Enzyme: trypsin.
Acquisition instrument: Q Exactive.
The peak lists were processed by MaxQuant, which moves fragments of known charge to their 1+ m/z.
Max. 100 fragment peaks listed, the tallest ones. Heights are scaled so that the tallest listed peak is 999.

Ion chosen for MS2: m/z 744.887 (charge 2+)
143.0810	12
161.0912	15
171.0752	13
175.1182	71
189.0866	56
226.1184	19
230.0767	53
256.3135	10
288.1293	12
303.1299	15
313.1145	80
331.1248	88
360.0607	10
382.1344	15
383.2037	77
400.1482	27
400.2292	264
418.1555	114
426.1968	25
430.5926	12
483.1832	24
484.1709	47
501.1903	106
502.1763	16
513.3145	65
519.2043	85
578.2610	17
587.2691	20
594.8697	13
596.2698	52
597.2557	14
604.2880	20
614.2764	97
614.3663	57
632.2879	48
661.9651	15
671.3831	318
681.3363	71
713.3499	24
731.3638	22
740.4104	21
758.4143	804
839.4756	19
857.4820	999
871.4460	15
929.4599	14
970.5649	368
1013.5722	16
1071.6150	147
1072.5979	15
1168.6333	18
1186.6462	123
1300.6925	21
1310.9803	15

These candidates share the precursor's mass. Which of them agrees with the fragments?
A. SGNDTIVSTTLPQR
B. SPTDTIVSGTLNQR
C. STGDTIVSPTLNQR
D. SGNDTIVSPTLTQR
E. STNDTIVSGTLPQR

E = STNDTIVSGTLPQR.

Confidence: 0.99
Ions assigned: 161.0912: a_2+, 171.0752: b_2-H2O+, 175.1182: y_1+, 189.0866: b_2+, 226.1184: internal-PQ, 230.0767: internal-ND, 303.1299: b_3+, 313.1145: internal-TND-H2O, 331.1248: internal-TND, 383.2037: y_3-NH3+, 400.1482: b_4-H2O+, 400.2292: y_3+, 418.1555: b_4+, 501.1903: b_5-H2O+, 502.1763: b_5-NH3+, 513.3145: y_4+, 519.2043: b_5+, 614.2764: b_6-H2O+, 614.3663: y_5+, 632.2879: b_6+, 671.3831: y_6+, 713.3499: b_7-H2O+, 731.3638: b_7+, 740.4104: y_7-H2O+, 758.4143: y_7+, 839.4756: y_8-H2O+, 857.4820: y_8+, 970.5649: y_9+, 1071.6150: y_10+, 1168.6333: y_11-H2O+, 1186.6462: y_11+, 1300.6925: y_12+